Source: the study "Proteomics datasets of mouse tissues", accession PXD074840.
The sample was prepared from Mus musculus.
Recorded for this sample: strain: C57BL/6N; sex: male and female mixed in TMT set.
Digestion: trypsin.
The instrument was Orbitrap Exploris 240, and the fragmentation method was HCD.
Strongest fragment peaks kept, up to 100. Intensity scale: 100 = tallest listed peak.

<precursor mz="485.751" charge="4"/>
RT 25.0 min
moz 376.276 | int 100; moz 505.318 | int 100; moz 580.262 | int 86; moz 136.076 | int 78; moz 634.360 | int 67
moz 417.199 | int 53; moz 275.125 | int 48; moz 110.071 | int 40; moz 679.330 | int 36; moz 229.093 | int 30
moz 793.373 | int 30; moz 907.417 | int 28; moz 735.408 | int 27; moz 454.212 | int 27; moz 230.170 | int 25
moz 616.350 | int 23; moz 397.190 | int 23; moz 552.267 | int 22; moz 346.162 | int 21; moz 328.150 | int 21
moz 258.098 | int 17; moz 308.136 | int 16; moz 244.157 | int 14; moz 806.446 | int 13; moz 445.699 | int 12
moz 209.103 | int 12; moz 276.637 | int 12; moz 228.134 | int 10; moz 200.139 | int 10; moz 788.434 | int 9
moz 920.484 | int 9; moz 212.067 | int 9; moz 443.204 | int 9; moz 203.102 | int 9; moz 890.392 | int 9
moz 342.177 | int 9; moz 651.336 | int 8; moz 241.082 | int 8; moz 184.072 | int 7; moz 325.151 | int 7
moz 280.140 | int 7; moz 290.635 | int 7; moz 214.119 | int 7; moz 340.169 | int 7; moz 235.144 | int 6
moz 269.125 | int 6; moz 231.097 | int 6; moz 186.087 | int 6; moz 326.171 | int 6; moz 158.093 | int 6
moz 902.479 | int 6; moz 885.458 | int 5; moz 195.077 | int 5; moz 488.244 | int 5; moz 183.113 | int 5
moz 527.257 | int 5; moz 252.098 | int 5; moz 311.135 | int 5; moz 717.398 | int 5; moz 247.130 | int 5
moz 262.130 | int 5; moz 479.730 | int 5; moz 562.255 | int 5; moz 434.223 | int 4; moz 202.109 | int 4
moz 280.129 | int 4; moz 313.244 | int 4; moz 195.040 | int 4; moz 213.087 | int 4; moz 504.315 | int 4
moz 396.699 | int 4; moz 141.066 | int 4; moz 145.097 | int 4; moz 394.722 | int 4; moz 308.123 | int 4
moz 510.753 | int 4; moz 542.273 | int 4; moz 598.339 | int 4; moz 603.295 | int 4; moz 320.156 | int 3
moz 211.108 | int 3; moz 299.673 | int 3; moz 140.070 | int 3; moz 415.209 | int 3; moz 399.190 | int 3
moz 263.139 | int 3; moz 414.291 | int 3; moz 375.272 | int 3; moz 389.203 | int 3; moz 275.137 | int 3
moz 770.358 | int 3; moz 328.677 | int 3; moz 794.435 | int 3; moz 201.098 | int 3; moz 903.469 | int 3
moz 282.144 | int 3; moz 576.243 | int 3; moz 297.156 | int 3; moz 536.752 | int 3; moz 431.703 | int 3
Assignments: 376.276 (y(1)); 505.318 (y(2)); 634.360 (y(3)); 735.408 (y(4)); 806.446 (y(5)); 920.484 (y(6)); 275.125 (b(2)); 346.162 (b(3)); 417.199 (b(4)); 209.103 (b(4)(2+)); 580.262 (b(5)); 290.635 (b(5)(2+)); 679.330 (b(6)); 340.169 (b(6)(2+)); 793.373 (b(7)); 397.190 (b(7)(2+)); 907.417 (b(8)); 454.212 (b(8)(2+)); 510.753 (b(9)(2+)); 603.295 (b(11)(2+)); 244.157 (y(2)-18(2+)); 616.350 (y(3)-18); 717.398 (y(4)-18); 788.434 (y(5)-18); 394.722 (y(5)-18(2+)); 902.479 (y(6)-18); 903.469 (y(6)-17); 328.150 (b(3)-18); 399.190 (b(4)-18); 562.255 (b(5)-18); 890.392 (b(8)-17); 445.699 (b(8)-17(2+)); 247.130 (a(2)); 389.203 (a(4)); 552.267 (a(5)); 651.336 (a(6)); 158.093 (internal-NA-28); 186.087 (internal-NA); 200.139 (internal-NL-28); 201.098 (internal-NN-28); 203.102 (internal-TE-28); 213.087 (internal-TE-18); 214.119 (internal-VN); 228.134 (internal-NL); 229.093 (internal-NN); 231.097 (internal-TE); 235.144 (internal-YV-28); 263.139 (internal-YV); 280.140 (internal-HAA); 342.177 (internal-NNL); 443.204 (internal-HAAY); 110.071 (imm(H)); 136.076 (imm(Y)); 230.170 (whole tag)
Plausible peptides: {"HHAAYVNNLNATEEK[+229.1629]": 0.99}
PTMs: a TMT 6/10/11-plex tag on K15 | Calculated mass: 1938.9751 Da | Intensity explained: 83% | Bond coverage: 13 of 14 | Protein match: Superoxide dismutase [Mn], mitochondrial (Sod2, P09671) | Protein positions: 54-68 | Neutral mass: 1938.975 Da | Residues the ladder does not order: none